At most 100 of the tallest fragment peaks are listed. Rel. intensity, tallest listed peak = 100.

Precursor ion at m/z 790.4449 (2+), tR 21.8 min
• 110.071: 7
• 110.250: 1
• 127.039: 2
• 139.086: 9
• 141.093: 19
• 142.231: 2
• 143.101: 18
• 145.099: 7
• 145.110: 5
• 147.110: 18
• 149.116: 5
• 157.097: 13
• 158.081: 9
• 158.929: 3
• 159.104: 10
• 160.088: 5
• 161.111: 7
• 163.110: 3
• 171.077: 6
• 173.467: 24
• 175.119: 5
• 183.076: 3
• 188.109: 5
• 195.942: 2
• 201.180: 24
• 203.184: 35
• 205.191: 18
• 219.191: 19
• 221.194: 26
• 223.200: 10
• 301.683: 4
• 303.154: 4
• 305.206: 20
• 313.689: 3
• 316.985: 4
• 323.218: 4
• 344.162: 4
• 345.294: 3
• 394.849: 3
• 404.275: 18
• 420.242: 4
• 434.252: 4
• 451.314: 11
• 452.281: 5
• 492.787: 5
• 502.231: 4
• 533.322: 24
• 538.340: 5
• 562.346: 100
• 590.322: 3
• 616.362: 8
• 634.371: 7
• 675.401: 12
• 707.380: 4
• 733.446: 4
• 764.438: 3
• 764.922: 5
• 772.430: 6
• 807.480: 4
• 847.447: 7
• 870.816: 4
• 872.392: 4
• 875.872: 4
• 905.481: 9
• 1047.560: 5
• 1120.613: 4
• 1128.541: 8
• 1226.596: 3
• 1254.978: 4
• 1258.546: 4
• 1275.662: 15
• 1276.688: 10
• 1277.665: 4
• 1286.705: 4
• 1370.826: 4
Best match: (+304.21)-VETVGDHSK(+304.21) [high]
Mods: an iTRAQ 8-plex tag on the N-terminus and an iTRAQ 8-plex tag on K9
Formula: C54[13C]14H114N18[15N]2O22
Calculated monoisotopic mass: 1578.8827 Da
Intensity explained: 18%
Precursor neutral mass: 1578.875 Da
Peak annotations:
| m/z | ion |
|---|---|
| 110.071 | Imm-H |
| 404.275 | b1 |
| 451.314 | y1 |
| 533.322 | b2 |
| 538.340 | y2 |
| 616.362 | b3-H2O |
| 634.371 | b3 |
| 675.401 | y3 |
| 733.446 | b4 |
| 772.430 | y4-H2O |
| 847.447 | y5 |
| 905.481 | b6 |
| 1047.560 | y7 |

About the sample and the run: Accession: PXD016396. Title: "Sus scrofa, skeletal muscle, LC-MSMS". Derived from Sus scrofa domesticus. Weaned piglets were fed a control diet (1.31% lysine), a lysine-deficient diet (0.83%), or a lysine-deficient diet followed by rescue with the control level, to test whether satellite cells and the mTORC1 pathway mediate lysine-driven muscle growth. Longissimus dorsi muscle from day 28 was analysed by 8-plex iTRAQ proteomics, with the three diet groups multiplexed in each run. Experimental condition: run type: fraction series; strain: Duroc x Landrace x Large White crossbred; material: longissimus dorsi skeletal muscle; multiplexed diets: control (1.31% lysine), lysine deficiency (0.83% lysine), lysine rescue, pooled reference; fraction: 8. Enzymatic digestion was performed using trypsin. Fragmentation: HCD; instrument: Orbitrap Fusion.